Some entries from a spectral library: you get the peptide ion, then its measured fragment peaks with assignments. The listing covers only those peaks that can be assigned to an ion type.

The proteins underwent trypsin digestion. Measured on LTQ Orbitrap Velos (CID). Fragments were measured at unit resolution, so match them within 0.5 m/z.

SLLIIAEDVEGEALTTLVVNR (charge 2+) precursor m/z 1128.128
388.1	265	y3
487.3	427	y4
488.4	143	y4+i
701.4	228	y6
802.5	593	y7
803.7	162	y7+i
897.5	237	y8-H2O
915.5	429	y8
916.6	183	y8+i
954.7	170	b9
969.5	160	y9-NH3
986.6	515	y9
987.7	258	y9+i
1083.7	260	b10
1115.6	262	y10
1116.6	159	y10+i
1172.8	636	y11
1173.7	311	y11+i
1251.7	154	b12-H2O
1269.9	373	b12
1270.9	144	b12+i
1301.7	418	y12
1302.8	355	y12+i
1340.7	279	b13
1341.8	250	b13+i
1400.9	142	y13
1453.6	485	b14
1454.8	469	b14+i
1554.8	437	b15
1637.9	192	b16-H2O
1638.8	202	b16-H2O+i
1645.0	205	y15
1750.9	876	b17-H2O
1752.0	533	b17-H2O+i
1769.1	276	b17
1770.1	209	b17+i
1867.8	998	b18
1868.9	999	b18+i
1967.2	611	b19
1968.2	447	b19+i
Certainty: firm

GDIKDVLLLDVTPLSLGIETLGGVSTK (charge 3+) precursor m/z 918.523
335.2	122	y3
491.4	152	y5
548.3	305	y6
549.4	81	y6+i
642.1	106	b12(2+)
661.4	68	y7
736.6	369	y15(2+)
762.5	222	y8
763.6	79	y8+i
787.2	78	y16(2+)
790.5	89	b15(2+)
847.2	126	b16(2+)
854.4	116	b8
855.3	65	b8+i
875.9	96	b17(2+)
891.6	196	y9
892.6	60	y9+i
894.2	96	y18(2+)
967.6	221	b9
968.6	80	b9+i
996.8	135	b19(2+)
1004.7	150	y10
1005.7	57	y10+i
1038.4	72	b20-H2O(2+)
1047.4	134	b20(2+)
1061.6	414	y11
1062.7	175	y11+i
1094.8	92	b21-H2O(2+)
1103.9	443	b21(2+)
1132.5	387	b22(2+)
1160.5	84	b23(2+)
1181.7	61	b11
1210.4	999	b24(2+)
1254.0	233	b25(2+)
1282.8	161	b12
1283.7	110	b12+i
1471.9	128	y15
1473.0	100	y15+i
Certainty: firm